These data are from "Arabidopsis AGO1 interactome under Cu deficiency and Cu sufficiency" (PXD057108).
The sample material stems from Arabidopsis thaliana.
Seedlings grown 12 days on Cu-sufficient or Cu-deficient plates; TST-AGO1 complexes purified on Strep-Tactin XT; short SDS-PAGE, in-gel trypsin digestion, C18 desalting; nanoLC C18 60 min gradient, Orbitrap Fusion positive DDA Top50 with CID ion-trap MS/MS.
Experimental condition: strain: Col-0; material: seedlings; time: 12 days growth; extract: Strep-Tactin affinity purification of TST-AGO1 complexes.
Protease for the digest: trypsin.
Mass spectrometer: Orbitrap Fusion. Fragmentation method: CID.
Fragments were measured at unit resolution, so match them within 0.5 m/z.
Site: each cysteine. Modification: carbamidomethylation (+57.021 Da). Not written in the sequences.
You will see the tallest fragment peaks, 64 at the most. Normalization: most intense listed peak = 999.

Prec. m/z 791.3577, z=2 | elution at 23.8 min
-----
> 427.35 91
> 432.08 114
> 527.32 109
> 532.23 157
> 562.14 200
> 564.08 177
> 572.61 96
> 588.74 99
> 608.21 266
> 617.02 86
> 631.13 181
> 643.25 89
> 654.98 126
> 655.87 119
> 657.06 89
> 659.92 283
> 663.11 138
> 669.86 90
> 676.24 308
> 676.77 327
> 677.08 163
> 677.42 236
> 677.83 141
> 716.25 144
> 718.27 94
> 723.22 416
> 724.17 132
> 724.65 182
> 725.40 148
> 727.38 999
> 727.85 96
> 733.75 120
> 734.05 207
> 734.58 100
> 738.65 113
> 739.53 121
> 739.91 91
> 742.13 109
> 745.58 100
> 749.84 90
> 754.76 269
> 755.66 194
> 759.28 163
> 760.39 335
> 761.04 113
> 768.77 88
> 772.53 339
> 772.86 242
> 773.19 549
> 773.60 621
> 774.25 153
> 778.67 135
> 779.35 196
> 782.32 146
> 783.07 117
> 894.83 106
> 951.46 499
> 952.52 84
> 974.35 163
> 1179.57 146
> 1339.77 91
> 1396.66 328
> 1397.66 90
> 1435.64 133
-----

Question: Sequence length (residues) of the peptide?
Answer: The peptide has 15 residues.

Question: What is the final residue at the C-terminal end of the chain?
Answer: Lysine, written K.

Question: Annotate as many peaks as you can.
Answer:
- 608.21: y6
- 723.22: y7
- 951.46: y9
- 1179.57: y11
- 1396.66: y13
- 532.23: b5
- 631.13: b6
- 760.39: b7
- 974.35: b9
- 1435.64: b14
- 782.32: precursor-H2O^2
- 724.17: y7 M+1
- 952.52: y9 M+1
- 1397.66: y13 M+1

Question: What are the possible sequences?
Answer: GKGCEVEVDESGSTK
P(correct): 0.99

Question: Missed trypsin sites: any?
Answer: Yes; the enzyme missed 1, after K2.

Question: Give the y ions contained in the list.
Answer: y6, y7, y9, y11 and y13.

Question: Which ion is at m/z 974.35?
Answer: The m/z 974.35 peak is b9, meaning the first 9 residues (GKGCEVEVD), charge 1+.